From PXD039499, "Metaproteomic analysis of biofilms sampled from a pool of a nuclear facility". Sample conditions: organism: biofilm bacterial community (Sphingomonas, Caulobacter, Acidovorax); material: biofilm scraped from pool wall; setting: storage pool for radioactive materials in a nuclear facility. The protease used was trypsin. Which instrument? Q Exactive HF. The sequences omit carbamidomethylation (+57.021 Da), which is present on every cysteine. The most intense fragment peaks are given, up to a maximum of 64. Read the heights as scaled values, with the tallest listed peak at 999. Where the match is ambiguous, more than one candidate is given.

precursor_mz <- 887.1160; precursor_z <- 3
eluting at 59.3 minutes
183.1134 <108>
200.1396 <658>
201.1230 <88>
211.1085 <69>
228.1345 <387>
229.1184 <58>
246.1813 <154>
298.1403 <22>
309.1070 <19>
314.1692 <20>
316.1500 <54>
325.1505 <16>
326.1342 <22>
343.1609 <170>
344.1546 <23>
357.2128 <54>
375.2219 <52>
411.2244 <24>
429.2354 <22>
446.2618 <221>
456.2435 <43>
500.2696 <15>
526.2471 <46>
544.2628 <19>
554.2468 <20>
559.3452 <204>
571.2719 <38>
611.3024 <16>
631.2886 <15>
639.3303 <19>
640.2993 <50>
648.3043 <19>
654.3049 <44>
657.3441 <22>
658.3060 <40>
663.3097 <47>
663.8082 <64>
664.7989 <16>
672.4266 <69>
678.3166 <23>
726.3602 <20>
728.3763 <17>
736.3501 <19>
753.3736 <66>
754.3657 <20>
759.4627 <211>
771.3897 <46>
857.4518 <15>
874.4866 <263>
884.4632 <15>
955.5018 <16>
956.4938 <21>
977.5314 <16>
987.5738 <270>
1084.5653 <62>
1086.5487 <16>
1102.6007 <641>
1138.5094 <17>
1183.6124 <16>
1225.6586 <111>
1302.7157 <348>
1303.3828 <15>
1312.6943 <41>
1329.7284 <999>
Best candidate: NLDLDSIIAEVQNQYEMIAHKSK (confidence 90%)
Mods: none | Precursor mass error: -2.3 ppm | Intensity explained: 29% | Precursor neutral mass: 2658.326 Da | Residues whose order the peaks leave open: N1-L2, Q12-K23
Ions assigned:
ion	m/z
a2	200.1396
b2-NH3	211.1085
b2	228.1345
LDS-H2O internal	298.1403
IAE internal	314.1692
LDS internal	316.1500
b3-H2O	325.1505
b3-NH3	326.1342
b3	343.1609
LDSI internal	429.2354
b4	456.2435
b5-NH3	554.2468
b5	571.2719
b6-H2O	640.2993
b6	658.3060
b7-H2O	753.3736
b7-NH3	754.3657
b7	771.3897
b8	884.4632
b9	955.5018
b10	1084.5653
b11	1183.6124